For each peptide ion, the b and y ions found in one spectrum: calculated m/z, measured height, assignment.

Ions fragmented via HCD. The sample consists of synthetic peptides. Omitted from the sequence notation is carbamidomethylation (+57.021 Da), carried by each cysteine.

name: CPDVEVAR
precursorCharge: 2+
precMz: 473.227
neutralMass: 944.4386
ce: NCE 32
mz_array: [175.119,246.156,258.091,345.224,373.118,393.211,472.186,474.267,573.336,601.229,688.362,700.297,785.415]
intensity_array: [28,14,10,31,22,64,4,81,57,2,100,1,52]
assignment: ["y(1)","y(2)","b(2)","y(3)","b(3)","y(7)++","b(4)","y(4)","y(5)","b(5)","y(6)","b(6)","y(7)"]

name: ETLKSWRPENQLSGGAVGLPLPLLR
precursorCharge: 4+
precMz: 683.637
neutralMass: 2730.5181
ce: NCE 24
mz_array: [249.674,354.742,411.284,498.340,561.953,585.632,611.424,618.655,637.662,675.357,685.347,708.477,741.889,785.405,815.448,821.561,842.426,877.945,878.582,927.479,955.990,998.542,1012.532]
intensity_array: [2,32,2,19,4,5,3,4,11,3,1,100,4,1,2,2,10,34,6,7,61,3,19]
assignment: ["y(4)++","y(6)++","y(7)++","y(4)","b(15)+++","b(16)+++","y(5)","b(17)+++","b(18)+++","b(19)+++","b(11)++","y(6)","b(12)++","b(13)++","b(23)+++","y(7)","b(15)++","b(16)++","y(8)","b(17)++","b(18)++","b(8)","b(19)++"]

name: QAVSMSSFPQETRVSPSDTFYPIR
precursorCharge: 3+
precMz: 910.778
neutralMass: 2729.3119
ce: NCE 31
mz_array: [175.119,200.103,299.171,348.197,385.256,386.203,769.902,796.435,834.423,911.462,946.979,998.494,1020.513,1064.029,1095.547,1107.545,1173.065,1182.579,1216.581,1266.115,1281.647,1301.634]
intensity_array: [32,39,36,26,12,5,24,49,8,100,88,6,28,48,12,71,25,9,81,51,6,10]
assignment: ["y(1)","b(2)","b(3)","y(5)++","y(3)","b(4)","y(13)++","y(6)","y(14)++","y(7)","y(16)++","y(8)","y(17)++","y(18)++","y(9)","y(19)++","y(20)++","y(10)","y(21)++","y(22)++","y(11)","y(23)++"]

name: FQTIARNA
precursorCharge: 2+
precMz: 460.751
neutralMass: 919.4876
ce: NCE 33
mz_array: [204.098,276.134,360.199,377.182,431.236,544.320,645.368,773.426]
intensity_array: [2,21,6,2,24,25,100,10]
assignment: ["y(2)","b(2)","y(3)","b(3)","y(4)","y(5)","y(6)","y(7)"]

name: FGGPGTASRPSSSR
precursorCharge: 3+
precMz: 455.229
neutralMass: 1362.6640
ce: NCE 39
mz_array: [175.119,205.097,262.119,262.151,267.138,345.188,349.183,388.704,424.223,436.215,474.746,503.257,508.251,517.241,533.268,551.784,580.294,608.805,831.411,928.464]
intensity_array: [31,35,7,4,4,2,4,7,20,4,24,100,3,2,51,30,37,92,6,1]
assignment: ["y(1)","b(2)","b(3)","y(2)","y(5)++","y(6)++","y(3)","y(7)++","y(8)++","y(4)","y(9)++","y(10)++","b(11)++","b(6)","y(5)","y(11)++","y(12)++","y(13)++","b(9)","b(10)"]

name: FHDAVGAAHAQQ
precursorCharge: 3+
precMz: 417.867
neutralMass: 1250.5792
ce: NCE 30
mz_array: [147.076,236.103,275.135,285.135,346.172,400.162,453.714,471.199,483.231,489.233,553.262,554.268,570.267,625.305,627.289,682.327,698.326,769.363,977.459]
intensity_array: [37,2,2,80,1,71,38,100,4,21,11,11,16,3,16,13,6,20,1]
assignment: ["y(1)","b(4)++","y(2)","b(2)","y(3)","b(3)","b(9)++","b(4)","y(4)","b(10)++","b(11)++","y(5)","b(5)","y(6)","b(6)","y(7)","b(7)","b(8)","b(10)"]

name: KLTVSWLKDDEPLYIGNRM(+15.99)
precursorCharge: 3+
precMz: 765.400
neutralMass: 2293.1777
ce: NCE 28
mz_array: [166.053,242.186,303.655,343.234,385.187,436.197,442.302,490.255,493.219,529.334,536.313,593.827,606.303,658.348,706.875,715.414,733.851,763.417,769.366,790.393,828.498,844.948,882.450,883.433,901.490,926.949,956.593,976.483,979.503,1027.007,1071.620,1083.549,1108.546,1186.647,1223.573,1315.689,1338.599]
intensity_array: [6,22,4,9,2,7,19,59,89,7,9,22,81,33,17,13,13,30,100,7,28,24,20,13,11,20,4,9,50,33,2,17,7,4,4,15,6]
assignment: ["y(1)","b(2)","y(5)++","b(3)","y(6)++","y(3)","b(4)","y(8)++","y(4)","b(5)","b(9)++","b(10)++","y(5)","b(11)++","b(12)++","b(6)","y(12)++","b(13)++","y(6)","y(13)++","b(7)","b(14)++","y(7)","y(14)++","b(15)++","y(15)++","b(8)","y(16)++","y(8)","y(17)++","b(9)","y(18)++","y(9)","b(10)","y(10)","b(11)","y(11)"]

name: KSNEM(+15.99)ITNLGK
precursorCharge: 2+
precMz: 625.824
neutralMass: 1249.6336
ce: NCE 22
mz_array: [147.113,204.134,216.134,317.218,330.177,431.261,459.220,467.719,518.261,524.261,532.309,552.771,561.777,606.255,645.393,719.339,792.428,820.387,921.471,934.430,1035.514,1047.514,1104.535,1122.546]
intensity_array: [27,70,11,23,3,15,22,3,3,8,23,5,22,8,11,18,25,10,10,25,20,48,32,100]
assignment: ["y(1)","y(2)","b(2)","y(3)","b(3)","y(4)","b(4)","b(8)++","y(9)++","b(9)++","y(5)","b(10)++","y(10)++","b(5)","y(6)","b(6)","y(7)","b(7)","y(8)","b(8)","y(9)","b(9)","b(10)","y(10)"]

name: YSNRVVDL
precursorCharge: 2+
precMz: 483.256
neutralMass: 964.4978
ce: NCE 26
mz_array: [132.102,247.129,251.103,261.127,310.661,346.197,360.195,417.709,521.247,601.367,620.315,715.410,719.383,802.442,834.410]
intensity_array: [33,72,14,2,9,23,3,29,12,3,34,41,100,59,63]
assignment: ["y(1)","y(2)","b(2)","b(4)++","b(5)++","y(3)","b(6)++","b(7)++","b(4)","y(5)","b(5)","y(6)","b(6)","y(7)","b(7)"]

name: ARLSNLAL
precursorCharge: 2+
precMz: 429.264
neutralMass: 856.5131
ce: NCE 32
mz_array: [132.102,203.139,341.230,428.262,542.305,655.389,726.426]
intensity_array: [20,10,4,4,100,47,17]
assignment: ["y(1)","y(2)","b(3)","b(4)","b(5)","b(6)","b(7)"]

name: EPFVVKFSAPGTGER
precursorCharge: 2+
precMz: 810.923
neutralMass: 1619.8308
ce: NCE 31
mz_array: [175.119,227.103,361.183,374.171,462.231,473.239,519.252,525.272,572.308,574.807,616.305,624.341,687.342,697.875,700.403,746.401,774.374,847.471,921.442,1005.540,1049.537,1148.606,1247.674,1394.743]
intensity_array: [11,4,3,14,1,21,1,12,16,7,45,8,23,12,4,33,63,7,100,4,87,57,13,7]
assignment: ["y(1)","b(2)","y(3)","b(3)","y(4)","b(4)","y(5)","y(10)++","b(5)","y(11)++","y(6)","y(12)++","y(7)","y(13)++","b(6)","y(14)++","y(8)","b(7)","y(9)","b(9)","y(10)","y(11)","y(12)","y(13)"]

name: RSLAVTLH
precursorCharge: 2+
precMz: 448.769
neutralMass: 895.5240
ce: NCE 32
mz_array: [156.077,269.161,314.692,370.208,428.262,527.330,628.378,741.462]
intensity_array: [100,8,1,2,8,10,27,23]
assignment: ["y(1)","y(2)","b(6)++","y(3)","b(4)","b(5)","b(6)","b(7)"]

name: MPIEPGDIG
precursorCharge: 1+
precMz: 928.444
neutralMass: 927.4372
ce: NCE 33
mz_array: [189.123,229.101,342.185,361.172,458.225,471.227,587.267,740.328,797.404,853.412]
intensity_array: [3,7,30,3,100,47,6,10,3,4]
assignment: ["y(2)","b(2)","b(3)","y(4)","y(5)","b(4)","y(6)","b(7)","y(8)","b(8)"]

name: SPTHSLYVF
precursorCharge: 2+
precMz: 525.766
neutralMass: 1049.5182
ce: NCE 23
mz_array: [166.086,265.155,393.693,423.199,428.218,443.227,510.231,623.315,786.378,885.446]
intensity_array: [100,29,20,2,2,35,2,10,70,73]
assignment: ["y(1)","y(2)","b(7)++","b(4)","y(3)","b(8)++","b(5)","b(6)","b(7)","b(8)"]